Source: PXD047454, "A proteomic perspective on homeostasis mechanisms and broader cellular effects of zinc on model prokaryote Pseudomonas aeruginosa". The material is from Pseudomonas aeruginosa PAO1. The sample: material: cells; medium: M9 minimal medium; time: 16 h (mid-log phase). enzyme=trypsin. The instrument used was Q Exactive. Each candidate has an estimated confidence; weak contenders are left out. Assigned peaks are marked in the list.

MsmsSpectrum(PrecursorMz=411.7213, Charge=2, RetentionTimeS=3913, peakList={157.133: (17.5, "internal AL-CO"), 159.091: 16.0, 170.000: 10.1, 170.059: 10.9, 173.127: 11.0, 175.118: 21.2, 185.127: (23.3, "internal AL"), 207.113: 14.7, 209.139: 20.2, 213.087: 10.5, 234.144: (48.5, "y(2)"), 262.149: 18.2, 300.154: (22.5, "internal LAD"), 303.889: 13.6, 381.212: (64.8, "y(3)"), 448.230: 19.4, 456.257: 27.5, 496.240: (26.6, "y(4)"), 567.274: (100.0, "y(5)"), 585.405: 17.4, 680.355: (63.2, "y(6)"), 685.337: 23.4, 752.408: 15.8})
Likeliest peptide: AALADFSK
ID confidence: almost certain
Modifications: none
Theoretical neutral mass: 821.4283 Da
Precursor error: -0.3 ppm
Share of listed intensity explained: 59%
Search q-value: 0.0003
Source protein: Ditrans,polycis-undecaprenyl-diphosphate synthase ((2E,6E)-farnesyl-diphosphate specific) (uppS, Q9HXY2)
Measured neutral mass: 821.428 Da